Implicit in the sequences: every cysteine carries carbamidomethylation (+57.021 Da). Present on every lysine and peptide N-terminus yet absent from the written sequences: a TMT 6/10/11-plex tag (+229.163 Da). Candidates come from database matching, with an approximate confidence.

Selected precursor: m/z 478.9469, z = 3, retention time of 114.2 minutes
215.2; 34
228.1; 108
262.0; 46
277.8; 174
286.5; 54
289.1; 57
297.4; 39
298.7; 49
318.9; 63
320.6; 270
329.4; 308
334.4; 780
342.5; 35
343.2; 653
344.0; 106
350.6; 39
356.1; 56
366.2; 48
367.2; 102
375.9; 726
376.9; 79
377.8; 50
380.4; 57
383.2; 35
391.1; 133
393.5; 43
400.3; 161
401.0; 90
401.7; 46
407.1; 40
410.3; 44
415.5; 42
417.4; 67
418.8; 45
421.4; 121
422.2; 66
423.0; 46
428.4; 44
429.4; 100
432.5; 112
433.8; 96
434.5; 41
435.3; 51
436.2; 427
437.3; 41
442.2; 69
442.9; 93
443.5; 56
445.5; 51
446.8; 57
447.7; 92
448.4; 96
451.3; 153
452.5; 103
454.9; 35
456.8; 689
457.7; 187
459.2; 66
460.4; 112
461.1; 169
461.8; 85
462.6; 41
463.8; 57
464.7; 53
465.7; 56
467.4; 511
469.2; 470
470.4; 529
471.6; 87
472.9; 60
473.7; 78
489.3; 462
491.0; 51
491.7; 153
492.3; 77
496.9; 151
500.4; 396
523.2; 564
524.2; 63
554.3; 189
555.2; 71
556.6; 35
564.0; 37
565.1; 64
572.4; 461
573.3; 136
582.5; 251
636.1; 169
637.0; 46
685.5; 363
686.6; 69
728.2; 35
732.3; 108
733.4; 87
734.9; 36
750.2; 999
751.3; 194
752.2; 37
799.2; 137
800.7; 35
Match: LQTINLSFNR
ID confidence: secure, 99%
Molecular formula: C61[13C]4H108N17[15N]O18
Monoisotopic mass: 1433.8194 Da
Precursor mass error: -0.3 ppm
Bond coverage: 7 of 9
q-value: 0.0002
Source protein: Leucine-rich repeat-containing protein 40 (LRRC40, Q9H9A6)
Protein positions: 497-506
Protein's organism: Homo sapiens
Neutral mass: 1433.819 Da
Residues the ladder does not order: Q2-T3, N9-R10
Labelled peaks: y2 289.1, b1 343.2, y6++ 375.9, b5++ 400.3, y7++ 432.5, y3 436.2, y3 iso1 437.3, b6-H2O++ 447.7, b6++ 456.8, b7++ 500.4, y4 523.2, y4 iso1 524.2, b3-H2O 554.3, b3-H2O iso1 555.2, b3 572.4, b3 iso1 573.3, y5 636.1, y5 iso1 637.0, b4 685.5, b4 iso1 686.6, y6 750.2, y6 iso1 751.3

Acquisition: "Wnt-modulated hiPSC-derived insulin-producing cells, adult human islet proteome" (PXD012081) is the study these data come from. The sample under study is from Homo sapiens. The sample: run type: fraction series; material: hiPSC-derived pancreatic endocrine cells and adult pancreatic islets (mixed in TMT pool); extract: basic pH reversed-phase peptide fraction. The digestion used trypsin. Acquired on Orbitrap Fusion with CID. MS2 resolution: low (0.5 m/z tolerance).